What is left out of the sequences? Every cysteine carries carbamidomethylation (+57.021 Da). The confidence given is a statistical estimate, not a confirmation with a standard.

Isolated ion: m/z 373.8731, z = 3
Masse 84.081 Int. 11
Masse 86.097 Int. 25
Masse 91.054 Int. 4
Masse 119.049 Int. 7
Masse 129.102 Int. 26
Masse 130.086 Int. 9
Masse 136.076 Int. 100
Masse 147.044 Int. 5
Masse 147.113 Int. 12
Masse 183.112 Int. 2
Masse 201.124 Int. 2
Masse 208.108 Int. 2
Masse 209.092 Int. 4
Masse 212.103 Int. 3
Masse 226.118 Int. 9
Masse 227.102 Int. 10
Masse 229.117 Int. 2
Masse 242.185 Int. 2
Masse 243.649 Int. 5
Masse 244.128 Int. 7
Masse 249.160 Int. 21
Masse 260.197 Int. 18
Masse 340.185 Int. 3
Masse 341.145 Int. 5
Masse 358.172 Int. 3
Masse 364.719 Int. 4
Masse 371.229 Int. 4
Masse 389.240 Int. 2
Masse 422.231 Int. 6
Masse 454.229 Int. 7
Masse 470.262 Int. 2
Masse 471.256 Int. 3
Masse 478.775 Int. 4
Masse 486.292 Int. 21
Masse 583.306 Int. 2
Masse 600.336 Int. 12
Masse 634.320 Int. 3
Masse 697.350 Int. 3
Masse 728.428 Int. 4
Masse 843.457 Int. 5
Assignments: y1 +K = 147.113 | y2 +I = 260.197 | y3 +E = 389.240 | y4 +P = 486.292 | y4(2+) = 243.649 | y5 +N = 600.336 | y6 +K = 728.428 | y6(2+) = 364.719 | y7 +D = 843.457 | y7(2+) = 422.231 | y8(2+) +L = 478.775 | b5 = 634.320 | y1-H2O = 129.102 | y1-NH3 = 130.086 | y2-H2O = 242.185 | y3-H2O = 371.229 | y5-NH3 = 583.306 | y8-NH3(2+) = 470.262 | a2 = 249.160 | internal LD-CO = 201.124 | internal PE-H2O = 209.092 | internal NP = 212.103 | internal PE = 227.102 | internal LD = 229.117 | internal DK = 244.128 | internal PEI = 340.185 | internal NPE = 341.145 | internal DKN = 358.172 | internal NPEI = 454.229 | internal LDKN = 471.256 | K-NH3 immonium = 84.081 | L/I immonium = 86.097 | Y immonium = 136.076
Candidates, best first:
- YLDKNPEIK [very high, 99%]
Modifications: none | Molecular formula: C51H82N12O16 | Precursor mass error: +0.3 ppm | Explained intensity: 92% | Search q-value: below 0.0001 | Precursor neutral mass: 1118.597 Da

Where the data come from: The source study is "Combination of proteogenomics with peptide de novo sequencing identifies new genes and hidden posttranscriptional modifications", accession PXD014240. Origin (species): Sordaria macrospora. Recorded for this sample: strain: R19027 (wild type); genotype: wild type; genome: PRJNA391581; material: mycelium; time: 7 days; medium: BMM liquid medium; method: trypsin digestion, pH 8. Protease for the digest: trypsin.